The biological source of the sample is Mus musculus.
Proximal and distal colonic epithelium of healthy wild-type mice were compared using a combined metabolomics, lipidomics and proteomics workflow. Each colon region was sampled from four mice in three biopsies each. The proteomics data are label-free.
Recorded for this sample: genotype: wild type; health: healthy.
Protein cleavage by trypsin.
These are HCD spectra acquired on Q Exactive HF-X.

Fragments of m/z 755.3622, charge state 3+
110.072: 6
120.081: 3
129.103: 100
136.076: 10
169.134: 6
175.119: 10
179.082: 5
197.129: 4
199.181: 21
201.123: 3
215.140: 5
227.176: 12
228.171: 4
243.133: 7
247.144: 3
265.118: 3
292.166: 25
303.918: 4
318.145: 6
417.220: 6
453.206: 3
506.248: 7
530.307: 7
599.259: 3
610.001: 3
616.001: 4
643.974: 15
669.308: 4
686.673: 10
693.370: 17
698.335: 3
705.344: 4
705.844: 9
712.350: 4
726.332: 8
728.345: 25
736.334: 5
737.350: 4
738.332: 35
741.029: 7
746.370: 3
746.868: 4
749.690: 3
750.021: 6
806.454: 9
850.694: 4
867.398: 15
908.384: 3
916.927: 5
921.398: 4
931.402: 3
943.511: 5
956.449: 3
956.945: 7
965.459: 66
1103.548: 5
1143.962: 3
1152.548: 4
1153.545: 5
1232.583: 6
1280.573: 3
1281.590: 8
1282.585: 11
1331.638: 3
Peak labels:
m/z 110.072: immonium H
m/z 136.076: immonium Y
m/z 175.119: y1
m/z 179.082: a1
m/z 318.145: b2-NH3
m/z 417.220: y3
m/z 530.307: y4
m/z 599.259: int. PVC(cam)NQ
m/z 643.974: y15^3+
m/z 686.673: y16^3+
m/z 693.370: y5
m/z 698.335: int. PVC(cam)NQV
m/z 749.690: precursor-NH3^3+
m/z 750.021: precursor-NH3^3+ iso1
m/z 806.454: y6
m/z 867.398: y13^2+
m/z 916.927: y14^2+
m/z 943.511: y7
m/z 956.449: y15-H2O^2+
m/z 956.945: y15-NH3^2+
m/z 965.459: y15^2+
m/z 1103.548: y8
m/z 1232.583: y9
Proposed sequence: (carb)-YKPVC(cam)NQVEC(cam)HLYLNQR
Reliability: toss-up, 50%
Close rivals: YK(carb)PVC(cam)NQVEC(cam)HLYLNQR - toss-up, 40%
The site of the modification is ambiguous.
Observed mass: 2263.065 Da